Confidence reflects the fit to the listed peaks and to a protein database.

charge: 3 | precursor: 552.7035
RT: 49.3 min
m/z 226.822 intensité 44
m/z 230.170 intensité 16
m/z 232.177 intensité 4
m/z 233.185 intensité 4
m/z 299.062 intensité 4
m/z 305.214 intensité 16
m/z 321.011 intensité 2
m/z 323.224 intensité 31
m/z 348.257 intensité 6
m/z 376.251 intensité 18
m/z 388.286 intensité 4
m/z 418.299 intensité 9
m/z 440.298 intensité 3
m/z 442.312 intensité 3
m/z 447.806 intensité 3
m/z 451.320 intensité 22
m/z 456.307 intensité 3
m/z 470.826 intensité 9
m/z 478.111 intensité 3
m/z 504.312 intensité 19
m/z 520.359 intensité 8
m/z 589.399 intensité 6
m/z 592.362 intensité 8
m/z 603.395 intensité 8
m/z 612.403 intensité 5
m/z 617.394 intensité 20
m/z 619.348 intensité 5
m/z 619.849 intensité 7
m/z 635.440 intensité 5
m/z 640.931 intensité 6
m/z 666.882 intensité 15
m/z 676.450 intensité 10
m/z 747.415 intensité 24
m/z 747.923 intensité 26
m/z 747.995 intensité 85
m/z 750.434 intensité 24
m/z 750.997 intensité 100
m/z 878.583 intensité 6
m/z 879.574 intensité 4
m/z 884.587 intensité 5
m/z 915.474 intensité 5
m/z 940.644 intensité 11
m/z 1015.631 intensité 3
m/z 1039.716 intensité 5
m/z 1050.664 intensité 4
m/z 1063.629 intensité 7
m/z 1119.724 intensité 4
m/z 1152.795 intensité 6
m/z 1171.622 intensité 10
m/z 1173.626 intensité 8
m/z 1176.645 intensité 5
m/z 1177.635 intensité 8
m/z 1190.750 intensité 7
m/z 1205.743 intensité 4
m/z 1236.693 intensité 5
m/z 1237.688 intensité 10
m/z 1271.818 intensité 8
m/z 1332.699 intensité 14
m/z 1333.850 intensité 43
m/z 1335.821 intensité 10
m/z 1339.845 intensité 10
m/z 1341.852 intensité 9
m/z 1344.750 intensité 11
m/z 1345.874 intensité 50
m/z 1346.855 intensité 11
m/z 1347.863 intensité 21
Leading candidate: [TMTpro]-AQIVGK[TMTpro]K[TMTpro] - confident, 99%
Elemental formula: C57[13C]21H137N13[15N]6O18
Calculated mass: 1655.0916 Da
Precursor error: -1.7 ppm
Explained intensity: 18%
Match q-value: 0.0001
From protein: Aminomethyltransferase (gcvT, Q6MQ03)
Organism: Bdellovibrio bacteriovorus
Matched peaks:
451.320	y1
617.394	b3
504.312	b2
376.251	b1
305.214	whole tag
940.644	y3
470.826	y3^2+
603.395	b6^2+
520.359	y4^2+
1152.795	y5
640.931	y6^2+
589.399	a3
348.257	a1
1039.716	y4
442.312	y2^2+

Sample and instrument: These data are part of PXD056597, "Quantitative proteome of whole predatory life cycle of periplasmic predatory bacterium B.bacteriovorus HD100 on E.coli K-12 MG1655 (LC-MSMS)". Source species: Bdellovibrio bacteriovorus HD100. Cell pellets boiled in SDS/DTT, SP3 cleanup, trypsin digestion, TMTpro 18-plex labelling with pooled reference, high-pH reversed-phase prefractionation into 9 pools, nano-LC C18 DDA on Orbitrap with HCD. Recorded for this sample: strain: HD100 and K-12 MG1655; material: cell pellet; genotype: wild type; medium: Ca/HEPES buffer. Proteins were proteolysed with trypsin. Instrument used: Orbitrap Fusion Lumos.